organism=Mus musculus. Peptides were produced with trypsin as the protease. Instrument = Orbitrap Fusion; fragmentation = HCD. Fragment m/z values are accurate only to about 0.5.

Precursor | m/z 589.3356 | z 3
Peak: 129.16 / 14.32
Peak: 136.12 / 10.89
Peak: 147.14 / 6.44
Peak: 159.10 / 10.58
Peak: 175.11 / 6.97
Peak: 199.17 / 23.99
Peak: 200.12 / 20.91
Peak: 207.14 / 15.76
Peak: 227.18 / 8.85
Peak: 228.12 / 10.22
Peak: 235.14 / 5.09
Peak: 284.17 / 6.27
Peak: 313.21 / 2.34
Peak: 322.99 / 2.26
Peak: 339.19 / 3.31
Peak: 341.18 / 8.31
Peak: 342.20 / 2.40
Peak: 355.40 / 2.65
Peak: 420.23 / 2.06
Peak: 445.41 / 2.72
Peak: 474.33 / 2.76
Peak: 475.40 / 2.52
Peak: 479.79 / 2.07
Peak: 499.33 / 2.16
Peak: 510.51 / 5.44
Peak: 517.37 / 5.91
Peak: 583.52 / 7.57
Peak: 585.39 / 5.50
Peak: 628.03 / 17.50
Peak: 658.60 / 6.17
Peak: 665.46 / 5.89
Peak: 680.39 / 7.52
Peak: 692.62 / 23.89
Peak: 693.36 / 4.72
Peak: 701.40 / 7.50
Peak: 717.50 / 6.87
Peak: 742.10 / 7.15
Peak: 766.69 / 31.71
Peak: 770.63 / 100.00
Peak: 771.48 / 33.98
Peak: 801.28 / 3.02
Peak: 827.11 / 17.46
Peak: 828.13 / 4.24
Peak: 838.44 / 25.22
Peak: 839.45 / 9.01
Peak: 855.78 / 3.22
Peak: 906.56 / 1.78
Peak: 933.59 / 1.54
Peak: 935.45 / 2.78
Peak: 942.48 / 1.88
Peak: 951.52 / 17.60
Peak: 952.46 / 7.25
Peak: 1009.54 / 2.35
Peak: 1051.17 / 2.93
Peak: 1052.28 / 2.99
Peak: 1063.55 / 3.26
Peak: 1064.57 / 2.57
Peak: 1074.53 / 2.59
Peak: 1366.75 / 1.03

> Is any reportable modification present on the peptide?
No reportable modification.

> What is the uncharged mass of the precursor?
That works out to 1764.985 Da: (m/z − 1.00728) × 3.

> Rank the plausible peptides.
LLGVEGTTLREALTHR
Match confidence: 0.98

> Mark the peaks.
ion	m/z
y1	175.11
a2	199.17
y3++	207.14
b2	227.18
b3	284.17
precursor-H2O+++	583.52
b11++	585.39
y11++	628.03
y12++	692.62
y13++	742.10
y14++	770.63
y15++	827.11

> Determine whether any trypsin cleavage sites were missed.
No cut occurred after R10, so the count is 1.

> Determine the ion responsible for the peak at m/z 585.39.
m/z 585.39 is b11++: the first 11 residues (LLGVEGTTLRE), charge 2+.

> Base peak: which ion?
That's y14++ at m/z 770.63, in other words the last 14 residues (GVEGTTLREALTHR), charge 2+.